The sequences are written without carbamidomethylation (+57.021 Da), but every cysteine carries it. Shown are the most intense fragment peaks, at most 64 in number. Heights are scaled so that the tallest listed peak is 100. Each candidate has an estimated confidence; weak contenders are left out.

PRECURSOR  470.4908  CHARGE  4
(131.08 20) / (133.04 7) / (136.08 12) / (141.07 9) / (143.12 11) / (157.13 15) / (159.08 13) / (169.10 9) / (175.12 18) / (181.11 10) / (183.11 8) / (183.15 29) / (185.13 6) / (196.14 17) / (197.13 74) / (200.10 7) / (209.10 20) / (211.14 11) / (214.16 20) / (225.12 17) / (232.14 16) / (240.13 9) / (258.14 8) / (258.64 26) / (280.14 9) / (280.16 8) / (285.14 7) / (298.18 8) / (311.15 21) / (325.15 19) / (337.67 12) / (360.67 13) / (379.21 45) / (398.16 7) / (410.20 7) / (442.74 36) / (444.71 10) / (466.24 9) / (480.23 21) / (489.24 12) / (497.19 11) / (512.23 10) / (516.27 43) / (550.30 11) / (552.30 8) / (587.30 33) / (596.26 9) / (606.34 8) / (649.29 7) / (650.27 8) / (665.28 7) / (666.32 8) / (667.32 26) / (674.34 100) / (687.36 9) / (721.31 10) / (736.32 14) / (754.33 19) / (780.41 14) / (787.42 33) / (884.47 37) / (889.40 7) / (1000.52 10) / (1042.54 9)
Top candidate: QLGCAHAVSAPLSAHFGR - 99%
Modifications: only the fixed ones
Theoretical neutral mass: 1877.9319 Da
Mass error: +1.2 ppm
Backbone bonds with an ion: 9 of 17
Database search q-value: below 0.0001
From protein: Soluble scavenger receptor cysteine-rich domain-containing protein SSC5D (LOC127367859, A0A8C4EB76)
Residues: 884-901
Species: Dicentrarchus labrax
Residues whose order the peaks leave open: Q1-V8, S9-A10
Ion assignments: 131.08 [SA-CO internal], 133.04 [imm(C(cam))], 141.07 [SA-H2O internal], 159.08 [SA internal], 169.10 [AP internal], 175.12 [y1+], 181.11 [AH-CO internal], 183.15 [PL-CO internal], 209.10 [AH internal], 211.14 [PL internal], 214.16 [a2+], 225.12 [b2-NH3+], 232.14 [y2+], 240.13 [AVS-H2O internal], 258.14 [AVS internal], 258.64 [y4++], 280.14 [AHA internal], 280.16 [PLS-H2O internal], 285.14 [HF internal], 298.18 [PLS internal], 325.15 [b6-H2O++], 337.67 [y6++], 360.67 [b7-H2O++], 379.21 [y3+], 410.20 [b8-H2O++], 442.74 [y8++], 489.24 [b10-H2O++], 512.23 [b5-H2O+], 516.27 [y4+], 587.30 [y5+], 649.29 [b6-H2O+], 650.27 [b6-NH3+], 674.34 [y6+], 721.31 [b7-NH3+], 787.42 [y7+], 884.47 [y8+], 1042.54 [y10+]

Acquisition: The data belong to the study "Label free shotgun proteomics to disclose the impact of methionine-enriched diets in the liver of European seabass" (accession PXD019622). The sample comes from Dicentrarchus labrax. Proteolysis was carried out with trypsin. Instrument of acquisition: Q Exactive.